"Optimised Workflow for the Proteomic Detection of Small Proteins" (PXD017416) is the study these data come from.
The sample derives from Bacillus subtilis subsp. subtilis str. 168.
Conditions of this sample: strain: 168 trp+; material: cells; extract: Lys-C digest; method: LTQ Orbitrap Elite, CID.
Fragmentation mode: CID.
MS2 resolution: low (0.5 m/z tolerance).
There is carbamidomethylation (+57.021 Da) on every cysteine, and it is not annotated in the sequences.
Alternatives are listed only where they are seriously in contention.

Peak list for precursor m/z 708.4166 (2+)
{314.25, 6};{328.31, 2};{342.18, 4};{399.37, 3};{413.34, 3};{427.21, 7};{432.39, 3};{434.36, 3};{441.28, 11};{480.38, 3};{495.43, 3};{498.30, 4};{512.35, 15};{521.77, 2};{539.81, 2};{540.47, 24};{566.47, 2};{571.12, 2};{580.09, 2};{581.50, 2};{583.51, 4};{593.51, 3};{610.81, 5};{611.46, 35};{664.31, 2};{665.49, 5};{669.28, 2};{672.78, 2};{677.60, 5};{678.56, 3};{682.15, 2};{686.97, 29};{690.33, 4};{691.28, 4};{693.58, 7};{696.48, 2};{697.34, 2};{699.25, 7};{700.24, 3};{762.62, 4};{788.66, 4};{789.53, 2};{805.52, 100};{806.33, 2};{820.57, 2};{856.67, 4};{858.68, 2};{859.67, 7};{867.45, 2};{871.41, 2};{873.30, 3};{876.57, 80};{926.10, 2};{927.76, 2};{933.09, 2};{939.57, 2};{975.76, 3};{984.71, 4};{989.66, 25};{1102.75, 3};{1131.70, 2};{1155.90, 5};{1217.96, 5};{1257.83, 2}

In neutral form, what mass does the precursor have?
By the relation M = (m/z − 1.00728) × 2, M is 1414.819 Da.

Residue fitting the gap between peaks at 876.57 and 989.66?
The separation is 113.09, consistent with leucine or isoleucine (L/I) at residue mass 113.08.

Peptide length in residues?
Number of residues: 13.

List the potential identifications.
VVDLLAPYIK(+43.01)GGK
Estimated confidence: 90%

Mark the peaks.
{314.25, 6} b3;{328.31, 2} ?;{342.18, 4} ?;{399.37, 3} a4;{413.34, 3} ?;{427.21, 7} ?;{432.39, 3} y4;{434.36, 3} ?;{441.28, 11} ?;{480.38, 3} ?;{495.43, 3} y9^2;{498.30, 4} ?;{512.35, 15} a5;{521.77, 2} ?;{539.81, 2} ?;{540.47, 24} b5;{566.47, 2} ?;{571.12, 2} ?;{580.09, 2} ?;{581.50, 2} ?;{583.51, 4} a6;{593.51, 3} b6-H2O;{610.81, 5} ?;{611.46, 35} b6;{664.31, 2} ?;{665.49, 5} ?;{669.28, 2} ?;{672.78, 2} ?;{677.60, 5} ?;{678.56, 3} ?;{682.15, 2} ?;{686.97, 29} ?;{690.33, 4} ?;{691.28, 4} ?;{693.58, 7} ?;{696.48, 2} ?;{697.34, 2} ?;{699.25, 7} ?;{700.24, 3} ?;{762.62, 4} ?;{788.66, 4} ?;{789.53, 2} ?;{805.52, 100} y7;{806.33, 2} y7 13C;{820.57, 2} ?;{856.67, 4} ?;{858.68, 2} ?;{859.67, 7} ?;{867.45, 2} ?;{871.41, 2} ?;{873.30, 3} ?;{876.57, 80} y8;{926.10, 2} ?;{927.76, 2} ?;{933.09, 2} ?;{939.57, 2} ?;{975.76, 3} ?;{984.71, 4} b9;{989.66, 25} y9;{1102.75, 3} y10;{1131.70, 2} ?;{1155.90, 5} b10;{1217.96, 5} ?;{1257.83, 2} ?

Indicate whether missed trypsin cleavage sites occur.
Missed sites: 0.

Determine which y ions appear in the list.
y4, y7, y8, y9 and y10.

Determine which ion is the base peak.
Peak at m/z 805.52, assigned y7: the last 7 residues (PYIKGGK), charge 1+.